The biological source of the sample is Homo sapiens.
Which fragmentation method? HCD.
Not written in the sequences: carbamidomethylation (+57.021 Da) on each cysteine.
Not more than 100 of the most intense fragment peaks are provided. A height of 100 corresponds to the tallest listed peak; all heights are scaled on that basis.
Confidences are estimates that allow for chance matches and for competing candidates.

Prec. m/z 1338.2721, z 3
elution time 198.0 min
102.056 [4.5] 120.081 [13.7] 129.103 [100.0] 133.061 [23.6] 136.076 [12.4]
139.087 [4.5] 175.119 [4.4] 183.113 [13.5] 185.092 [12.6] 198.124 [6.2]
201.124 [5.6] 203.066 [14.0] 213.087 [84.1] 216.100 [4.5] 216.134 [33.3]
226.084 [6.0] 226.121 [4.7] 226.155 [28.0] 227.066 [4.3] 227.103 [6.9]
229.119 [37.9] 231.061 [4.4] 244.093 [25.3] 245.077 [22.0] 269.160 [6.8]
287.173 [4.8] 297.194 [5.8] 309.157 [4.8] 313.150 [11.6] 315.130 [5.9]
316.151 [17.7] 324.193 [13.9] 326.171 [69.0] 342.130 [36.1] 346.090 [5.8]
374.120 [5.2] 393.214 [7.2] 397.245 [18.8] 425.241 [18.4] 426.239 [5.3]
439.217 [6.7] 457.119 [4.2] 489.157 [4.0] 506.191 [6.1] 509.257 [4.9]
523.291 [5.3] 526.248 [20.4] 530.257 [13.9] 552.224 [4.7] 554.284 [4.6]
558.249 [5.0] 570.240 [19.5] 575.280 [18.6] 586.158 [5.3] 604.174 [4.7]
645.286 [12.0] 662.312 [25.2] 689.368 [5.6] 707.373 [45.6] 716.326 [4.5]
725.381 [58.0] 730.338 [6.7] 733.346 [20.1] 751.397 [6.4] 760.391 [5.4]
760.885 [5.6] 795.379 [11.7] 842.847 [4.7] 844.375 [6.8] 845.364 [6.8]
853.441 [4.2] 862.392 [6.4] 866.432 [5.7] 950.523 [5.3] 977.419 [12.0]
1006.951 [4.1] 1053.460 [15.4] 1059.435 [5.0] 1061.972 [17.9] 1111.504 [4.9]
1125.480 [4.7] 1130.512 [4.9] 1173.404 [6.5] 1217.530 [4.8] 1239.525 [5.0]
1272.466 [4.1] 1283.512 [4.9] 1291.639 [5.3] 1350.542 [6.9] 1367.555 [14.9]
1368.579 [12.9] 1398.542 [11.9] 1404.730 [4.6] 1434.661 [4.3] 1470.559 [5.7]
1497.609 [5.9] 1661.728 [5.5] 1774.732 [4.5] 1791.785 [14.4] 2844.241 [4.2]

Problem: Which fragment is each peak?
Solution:
- 102.056: immonium E
- 120.081: immonium F
- 133.061: y1
- 183.113: a2
- 269.160: int SKA-18
- 287.173: int SKA
- 297.194: int KAP
- 315.130: y3-18
- 316.151: int LDS
- 324.193: b3
- 326.171: int PDL
- 342.130: int PED
- 346.090: int DDD
- 374.120: int DEE
- 425.241: int VPDL
- 439.217: b4
- 506.191: int ENFD
- 526.248: b5
- 554.284: int PDLVE
- 558.249: y5-17
- 570.240: int PEDID
- 575.280: y5
- 645.286: y6-17
- 662.312: y6
- 707.373: b7-18
- 716.326: y7-17
- 725.381: b7
- 733.346: y7
- 760.391: b14(2+)
- 760.885: b14(2+) M+1
- 844.375: y8-18
- 845.364: y8-17
- 862.392: y8
- 950.523: b9
- 977.419: y9
- 1053.460: b19-17(2+)
- 1061.972: b19(2+)
- 1111.504: b20(2+)
- 1217.530: b22(2+)
- 1291.639: b12
- 1350.542: y12-17
- 1367.555: y12
- 1404.730: b13
- 1791.785: y16

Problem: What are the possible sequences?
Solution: {"[-17.0265]-QVLDSKAPKPEDIDEEDDDVPDLVENFDEASKNEAN": "95%"}

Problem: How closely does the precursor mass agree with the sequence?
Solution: Calculated m/z: 1338.2696; error: +1.9 ppm.

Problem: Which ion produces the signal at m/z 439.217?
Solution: The m/z 439.217 peak is b4, meaning the first 4 residues (QVLD), charge 1+.

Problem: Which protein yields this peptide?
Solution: Transcription factor BTF3 homolog 4 (BTF3L4, Q96K17), residues 123 to 158.